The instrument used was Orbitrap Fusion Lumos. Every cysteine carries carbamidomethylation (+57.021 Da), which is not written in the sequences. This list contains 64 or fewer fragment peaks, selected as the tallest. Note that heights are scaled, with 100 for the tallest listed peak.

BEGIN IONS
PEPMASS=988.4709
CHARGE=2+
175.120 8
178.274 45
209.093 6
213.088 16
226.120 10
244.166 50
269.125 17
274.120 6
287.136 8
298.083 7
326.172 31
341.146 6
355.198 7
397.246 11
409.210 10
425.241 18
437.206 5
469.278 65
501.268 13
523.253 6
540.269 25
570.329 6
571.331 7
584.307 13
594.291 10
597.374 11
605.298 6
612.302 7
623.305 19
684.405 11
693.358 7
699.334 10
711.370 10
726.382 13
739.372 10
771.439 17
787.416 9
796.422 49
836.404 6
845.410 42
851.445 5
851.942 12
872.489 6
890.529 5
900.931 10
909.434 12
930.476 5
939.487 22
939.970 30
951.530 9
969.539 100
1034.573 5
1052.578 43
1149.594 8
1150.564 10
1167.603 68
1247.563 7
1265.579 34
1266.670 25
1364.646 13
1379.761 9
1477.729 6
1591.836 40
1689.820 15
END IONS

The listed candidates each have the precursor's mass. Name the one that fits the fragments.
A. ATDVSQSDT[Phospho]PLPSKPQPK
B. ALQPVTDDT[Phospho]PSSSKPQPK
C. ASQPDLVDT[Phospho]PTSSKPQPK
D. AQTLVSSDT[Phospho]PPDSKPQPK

C.

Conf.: 99%
Fragment assignments: internal PD at 213.09, internal QP at 226.12, y2 at 244.17, b3-H2O at 269.13, b3 at 287.14, internal PDL at 326.17, internal QPD at 341.15, y3-NH3 at 355.20, internal PDLV at 425.24, y4 at 469.28, internal PTSSK at 501.27, internal PDLVD at 540.27, y11-H3PO4(2+) at 584.31, b6-H2O at 594.29, y5 at 597.37, b6 at 612.30, y6 at 684.41, b7-H2O at 693.36, b7 at 711.37, y13(2+) at 739.37, y7 at 771.44, y15-H3PO4(2+) at 796.42, y15-H2O(2+) at 836.40, y15(2+) at 845.41, y8 at 872.49, y16-NH3(2+) at 900.93, y16(2+) at 909.43, parent-H3PO4(2+) at 939.49, y9-H2O at 951.53, y9 at 969.54, y10-H3PO4 at 1052.58, y10 at 1150.56, y11-H3PO4 at 1167.60, y11-H2O at 1247.56, y11 at 1265.58, y12-H3PO4 at 1266.67, y12 at 1364.65, y13-H3PO4 at 1379.76, y13 at 1477.73, y15-H3PO4 at 1591.84, y15 at 1689.82